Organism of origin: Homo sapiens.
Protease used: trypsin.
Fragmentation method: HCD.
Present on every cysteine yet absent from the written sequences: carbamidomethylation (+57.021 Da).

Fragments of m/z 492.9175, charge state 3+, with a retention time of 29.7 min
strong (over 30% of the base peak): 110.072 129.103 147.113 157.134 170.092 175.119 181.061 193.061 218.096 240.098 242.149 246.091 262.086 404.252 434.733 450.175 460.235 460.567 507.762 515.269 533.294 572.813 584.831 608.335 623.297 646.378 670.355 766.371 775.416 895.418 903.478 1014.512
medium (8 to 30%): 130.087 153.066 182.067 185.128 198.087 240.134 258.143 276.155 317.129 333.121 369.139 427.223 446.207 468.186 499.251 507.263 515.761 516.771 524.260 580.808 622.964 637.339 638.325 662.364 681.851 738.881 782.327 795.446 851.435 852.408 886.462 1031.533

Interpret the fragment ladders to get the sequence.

The precursor ion at m/z 492.9175 carries charge 3+, so its neutral mass is 1475.731 Da.

The y ladder begins at 19.018 (water plus a proton) and is read from the C-terminus:
y1 147.113: +128.095 = K
y2 276.155: +129.042 = E
y3 404.252: +128.097 = K
y4 533.294: +129.042 = E
y5 646.378: +113.084 = L/I
y6 775.416: +129.038 = E
y7 903.478: +128.062 = Q
y8 1031.533: +128.055 = Q
Last y ion to MH+: 445.20 = a stretch of undetermined residues

b ladder from the N-terminus, baseline proton = 1.007:
b2 262.086: +261.079 = a gap, perhaps C(+57.02) + T, or M(+15.99) + N
b3 333.121: +71.035 = A
b4 446.207: +113.086 = L/I

Putting the steps together: (261.079 Da)ALQQELEKEK. This is not a full sequence. L is written for L/I.

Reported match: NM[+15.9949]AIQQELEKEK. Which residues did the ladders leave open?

Gap 261.079 -> NM[+15.9949] (261.078)
Peptide mass: 1475.729 Da (calculated).

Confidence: near certain, 99%
Identified fragments: y(1)-H2O = 129.103 | y(8)-NH3^2 = 507.762 | y(9)^2 = 572.813 | y(5) = 646.378 | y(10)^2 = 608.335 | b(2) = 262.086 | y(4) = 533.294 | y(7) = 903.478 | y(8)-NH3 = 1014.512 | y(1) = 147.113 | y(6) = 775.416 | y(3) = 404.252 | y(2)-H2O = 258.143 | y(8)-H2O^2 = 507.263 | b(3) = 333.121 | y(2) = 276.155 | y(11)^2 = 681.851 | int(IQQE) = 499.251 | y(8) = 1031.533 | y(1)-NH3 = 130.087 | b(6)-CH4SO = 638.325 | y(7)-NH3 = 886.462 | b(4) = 446.207 | b(2)-CH4SO = 198.087